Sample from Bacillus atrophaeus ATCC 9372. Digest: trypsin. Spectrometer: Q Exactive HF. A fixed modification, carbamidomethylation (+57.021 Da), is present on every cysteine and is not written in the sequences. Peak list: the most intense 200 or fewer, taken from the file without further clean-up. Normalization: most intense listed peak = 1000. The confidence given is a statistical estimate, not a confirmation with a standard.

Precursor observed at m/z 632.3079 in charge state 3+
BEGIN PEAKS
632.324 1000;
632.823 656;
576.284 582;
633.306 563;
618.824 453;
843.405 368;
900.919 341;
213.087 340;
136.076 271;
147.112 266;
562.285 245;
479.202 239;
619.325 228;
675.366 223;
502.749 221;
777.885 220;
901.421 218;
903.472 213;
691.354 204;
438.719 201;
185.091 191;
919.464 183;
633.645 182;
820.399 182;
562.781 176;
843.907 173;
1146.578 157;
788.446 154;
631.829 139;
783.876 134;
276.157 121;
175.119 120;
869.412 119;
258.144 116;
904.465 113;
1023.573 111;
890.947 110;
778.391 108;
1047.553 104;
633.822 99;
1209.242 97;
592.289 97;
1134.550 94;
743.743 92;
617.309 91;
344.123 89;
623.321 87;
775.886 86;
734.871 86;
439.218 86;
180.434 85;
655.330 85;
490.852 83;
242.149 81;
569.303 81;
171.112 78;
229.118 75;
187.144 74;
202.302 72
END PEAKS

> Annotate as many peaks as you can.
  175.119 y1 +R
  479.202 y4 +GCS
  592.289 y5 +I
  691.354 y6 +V
  820.399 y7 +E
  919.464 y8 +V
  1047.553 y9 +K
  783.876 y13++

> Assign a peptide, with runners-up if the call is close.
ASGLCDMIKVEVIGCSR
Reliability: high

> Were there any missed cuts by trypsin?
No cut occurred after K9, so the count is 1.

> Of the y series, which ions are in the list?
y1, y4, y5, y6, y7, y8, y9 and y13.